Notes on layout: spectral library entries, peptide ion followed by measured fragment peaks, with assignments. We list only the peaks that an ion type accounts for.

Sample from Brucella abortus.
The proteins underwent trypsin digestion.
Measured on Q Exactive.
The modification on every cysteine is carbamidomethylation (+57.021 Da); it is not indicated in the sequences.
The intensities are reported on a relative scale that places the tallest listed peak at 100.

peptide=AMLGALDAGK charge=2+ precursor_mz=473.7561
129.1032 (9) <y1-H2O>
130.0864 (4) <y1-NH3>
143.1185 (3) <internal-LG-CO>
147.1134 (7) <y1>
157.1341 (27) <internal-AL-CO>
171.1134 (8) <internal-LG>
175.0928 (90) <a2>
185.1289 (41) <internal-AL>
203.0854 (48) <b2>
204.1349 (20) <y2>
242.1499 (18) <internal-LGA>
275.1718 (40) <y3>
300.1556 (10) <internal-ALD>
357.1777 (11) <internal-GALD>
371.1963 (4) <internal-ALDA>
390.1992 (26) <y4>
503.2819 (16) <y5>
574.3209 (20) <y6>
631.3383 (100) <y7>
654.3240 (2) <b7-H2O>
726.4144 (3) <y8-H2O>
744.4305 (74) <y8>
875.4672 (2) <y9>
Reliability: 0.99

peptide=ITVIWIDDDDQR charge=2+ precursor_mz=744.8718
159.0916 (8) <W immonium>
173.1284 (5) <internal-TV-CO>
175.1203 (9) <y1>
197.1288 (32) <b2-H2O>
201.1233 (7) <internal-TV>
215.1370 (16) <b2>
272.1780 (9) <internal-IW-CO>
286.1516 (2) <y2-NH3>
296.1975 (66) <b3-H2O>
300.1720 (9) <internal-IW>
303.1763 (49) <y2>
314.2079 (19) <b3>
418.2050 (7) <y3>
427.2929 (6) <b4>
533.2339 (11) <y4>
595.3623 (3) <b5-H2O>
613.3647 (2) <b5>
648.2589 (20) <y5>
763.2889 (38) <y6>
876.3677 (49) <y7>
1045.4302 (2) <y8-NH3>
1062.4498 (100) <y8>
1175.5338 (37) <y9>
1274.6064 (14) <y10>
1375.6489 (3) <y11>
Reliability: 0.99

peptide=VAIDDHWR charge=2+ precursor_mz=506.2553
143.1182 (50) <a2>
157.1344 (28) <internal-AI-CO>
171.1133 (36) <b2>
175.1194 (35) <y1>
185.1285 (4) <internal-AI>
307.1471 (11) <y4 2+>
361.1991 (19) <y2>
364.6591 (18) <y5 2+>
421.2014 (42) <y6 2+>
456.7219 (28) <y7 2+>
498.2587 (69) <y3>
613.2870 (52) <y4>
710.3024 (4) <y5-H2O>
711.2897 (5) <y5-NH3>
728.3131 (100) <y5>
841.4000 (71) <y6>
912.4345 (42) <y7>
Reliability: 0.99

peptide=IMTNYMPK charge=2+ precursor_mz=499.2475
129.1029 (22) <y1-H2O>
130.0871 (4) <y1-NH3>
136.0762 (14) <Y immonium>
147.1137 (20) <y1>
216.0984 (40) <internal-TN>
217.1377 (87) <a2>
226.1556 (19) <y2-H2O>
233.0966 (4) <internal-MT>
244.1662 (100) <y2>
250.1195 (3) <internal-NY-CO>
278.1147 (8) <internal-NY>
329.1289 (3) <internal-MTN-H2O>
347.1369 (5) <internal-MTN>
375.2070 (19) <y3>
379.1624 (55) <internal-TNY>
433.7006 (3) <y7-H2O 2+>
510.2003 (19) <internal-MTNY>
538.2678 (10) <y4>
652.3137 (12) <y5>
753.3624 (63) <y6>
866.3941 (12) <y7-H2O>
884.4039 (40) <y7>
Reliability: 0.99